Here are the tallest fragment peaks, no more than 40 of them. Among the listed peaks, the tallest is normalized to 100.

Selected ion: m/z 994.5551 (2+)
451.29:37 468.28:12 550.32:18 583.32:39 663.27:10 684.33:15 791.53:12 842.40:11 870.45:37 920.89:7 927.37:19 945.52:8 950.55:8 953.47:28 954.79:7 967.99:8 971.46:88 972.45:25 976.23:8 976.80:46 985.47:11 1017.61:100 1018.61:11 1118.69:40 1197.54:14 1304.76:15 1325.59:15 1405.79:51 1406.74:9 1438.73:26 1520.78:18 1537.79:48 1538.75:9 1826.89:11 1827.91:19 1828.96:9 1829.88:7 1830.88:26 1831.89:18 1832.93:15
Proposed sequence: [TMTpro]-YDTWTPEQLVK[TMTpro], 99%
Chemical formula: C80[13C]14H144N16[15N]4O26
Explained intensity: 75%
Bond coverage: 9 of 10
Species: Streptomyces formicae
Observed mass: 1987.096 Da
Marked peaks: 1017.61 y6 | 971.46 b5 | 1405.79 y9 | 1537.79 b10 | 1118.69 y7 | 583.32 b2 | 870.45 b4 | 451.29 y1 | 953.47 b5-H2O | 1438.73 b9 | 972.45 b5 13C | 1520.78 y10 | 550.32 y2 | 684.33 b3 | 1325.59 b8 | 1304.76 y8 | 1197.54 b7 | 791.53 y4 | 468.28 b1 | 1018.61 y6 13C | 985.47 parent-H2O^2 | 842.40 a4 | 1538.75 b10 13C | 1406.74 y9 13C

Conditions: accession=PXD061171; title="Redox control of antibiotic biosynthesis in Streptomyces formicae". The sample analysed here came from Streptomyces formicae. Cleavage enzyme: trypsin. Instrument = Orbitrap Eclipse; fragmentation = CID. Expect fragment mass errors of up to 0.5 m/z.